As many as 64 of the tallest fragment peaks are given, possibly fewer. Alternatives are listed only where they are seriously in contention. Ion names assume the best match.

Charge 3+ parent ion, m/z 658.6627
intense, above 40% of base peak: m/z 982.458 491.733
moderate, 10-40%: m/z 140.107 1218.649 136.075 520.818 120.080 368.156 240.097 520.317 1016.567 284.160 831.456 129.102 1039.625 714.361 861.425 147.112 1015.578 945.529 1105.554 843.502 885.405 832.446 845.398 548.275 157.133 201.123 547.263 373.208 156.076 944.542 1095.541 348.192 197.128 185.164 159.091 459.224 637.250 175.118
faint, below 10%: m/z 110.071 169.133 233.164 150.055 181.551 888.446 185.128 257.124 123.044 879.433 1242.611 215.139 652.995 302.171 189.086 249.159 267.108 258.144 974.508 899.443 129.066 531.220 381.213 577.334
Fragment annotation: y1 at 156.076; y7 at 885.405; y8 at 982.458; y8^2 at 491.733; y9 at 1095.541; y9^2 at 548.275; y10 at 1242.611; b2 at 257.124; b6 at 879.433; y2-H2O at 267.108; b2-NH3 at 240.097; b3-NH3 at 368.156; b4-NH3 at 531.220; b5-H2O at 714.361; b6-H2O at 861.425; b7-H2O at 974.508; int YK(+56.03) at 348.192; imm. H at 110.071; imm. F at 120.080; imm. Y at 136.075
Ranked matches:
#1 QQQYK(+56.03)FLPSELRDEH, 40%

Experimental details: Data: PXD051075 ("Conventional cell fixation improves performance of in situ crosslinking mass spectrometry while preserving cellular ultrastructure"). The study covers Escherichia coli and Homo sapiens. Digested with trypsin. The fragmentation method was HCD, and the measurements were made on Orbitrap Eclipse.